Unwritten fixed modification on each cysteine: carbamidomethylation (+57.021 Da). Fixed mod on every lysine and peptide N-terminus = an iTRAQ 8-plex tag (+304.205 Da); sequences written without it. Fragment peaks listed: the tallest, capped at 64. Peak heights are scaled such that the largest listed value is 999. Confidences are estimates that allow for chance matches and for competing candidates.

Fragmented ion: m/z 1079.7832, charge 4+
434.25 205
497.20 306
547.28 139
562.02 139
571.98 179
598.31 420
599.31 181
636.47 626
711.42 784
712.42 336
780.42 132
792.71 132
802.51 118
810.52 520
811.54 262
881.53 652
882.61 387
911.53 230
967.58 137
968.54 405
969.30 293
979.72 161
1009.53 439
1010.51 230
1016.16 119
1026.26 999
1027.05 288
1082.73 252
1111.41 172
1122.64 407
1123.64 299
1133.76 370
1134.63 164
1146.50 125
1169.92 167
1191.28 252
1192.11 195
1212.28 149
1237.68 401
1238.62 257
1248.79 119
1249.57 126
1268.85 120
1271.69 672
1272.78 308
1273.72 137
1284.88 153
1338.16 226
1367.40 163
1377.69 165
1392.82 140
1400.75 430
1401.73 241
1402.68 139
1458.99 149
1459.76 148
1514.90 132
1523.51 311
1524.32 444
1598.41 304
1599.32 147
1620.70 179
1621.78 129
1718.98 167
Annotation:
* 434.25 = b1
* 497.20 = y4
* 547.28 = b2
* 562.02 = y10++
* 571.98 = b4++
* 598.31 = y5
* 599.31 = y5 isotope
* 636.47 = b5++
* 711.42 = y6
* 712.42 = y6 isotope
* 810.52 = y7
* 811.54 = y7 isotope
* 881.53 = y8
* 882.61 = y8 isotope
* 968.54 = b11++
* 979.72 = b3
* 1009.53 = y9
* 1010.51 = y9 isotope
* 1016.16 = y27+++
* 1026.26 = b12++
* 1082.73 = b13++
* 1111.41 = b14++
* 1122.64 = y10
* 1123.64 = y10 isotope
* 1133.76 = y20++
* 1191.28 = y21++
* 1237.68 = y11
* 1238.62 = y11 isotope
* 1248.79 = y22++
* 1268.85 = b17++
* 1271.69 = b5
* 1272.78 = b5 isotope
* 1400.75 = y12
* 1401.73 = y12 isotope
* 1458.99 = b20++
* 1523.51 = y27++
* 1620.70 = y14
* 1621.78 = y14 isotope
Candidates, best first:
* EIKYEPFSFADDIGSNNCGYYDLQAVLTHQGR | 99%
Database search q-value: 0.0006 | Neutral mass: 4315.104 Da | Order taken from the database: P6-A10, S15-N17, G19-Y20, H29-R32

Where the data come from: Sample organism: Rattus rattus. The proteins had been digested by trypsin. Fragment spectra were generated by CID and measured on LTQ Orbitrap Velos. Expect fragment mass errors of up to 0.5 m/z.